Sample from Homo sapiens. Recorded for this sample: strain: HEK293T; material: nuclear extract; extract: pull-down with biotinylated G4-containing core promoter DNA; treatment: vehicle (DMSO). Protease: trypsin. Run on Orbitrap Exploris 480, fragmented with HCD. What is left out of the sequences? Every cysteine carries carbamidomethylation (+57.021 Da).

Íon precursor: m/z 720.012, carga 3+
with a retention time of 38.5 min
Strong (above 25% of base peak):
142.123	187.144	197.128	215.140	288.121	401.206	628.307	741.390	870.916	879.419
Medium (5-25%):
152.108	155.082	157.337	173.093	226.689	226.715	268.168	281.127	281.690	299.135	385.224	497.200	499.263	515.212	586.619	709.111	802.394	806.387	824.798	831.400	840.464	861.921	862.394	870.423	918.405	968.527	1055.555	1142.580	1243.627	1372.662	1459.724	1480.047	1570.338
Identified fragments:
* 385.22 = y3+
* 499.26 = y4+
* 628.31 = y5+
* 741.39 = y6+
* 840.46 = y7+
* 968.53 = y8+
* 1055.56 = y9+
* 1142.58 = y10+
* 1243.63 = y11+
* 1372.66 = y12+
* 1459.72 = y13+
* 802.39 = y15++
* 879.42 = y17++
* 215.14 = b2+
* 401.21 = b4+
* 870.42 = y17-H2O++
* 870.92 = y17-NH3++
* 197.13 = b2-H2O+
* 268.17 = b3-H2O+
* 187.14 = a2+
* 155.08 = internal PG
* 173.09 = internal TA
* 288.12 = internal TAD
* 299.14 = internal PGGS
* 515.21 = internal PGGSSE
Likeliest peptide: LTADPGGSSETSSQVLENHTK (firm, 99%)
Modifications: none
Elemental formula: C88H144N26O37
Theoretical neutral mass: 2157.0186 Da
Explained intensity: 76%
Backbone bonds with an ion: 14 of 20
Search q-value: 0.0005
Species: Homo sapiens
Stretches of unproven order: L1-T2, A3-D4, P5-G6, G7-S8, H19-K21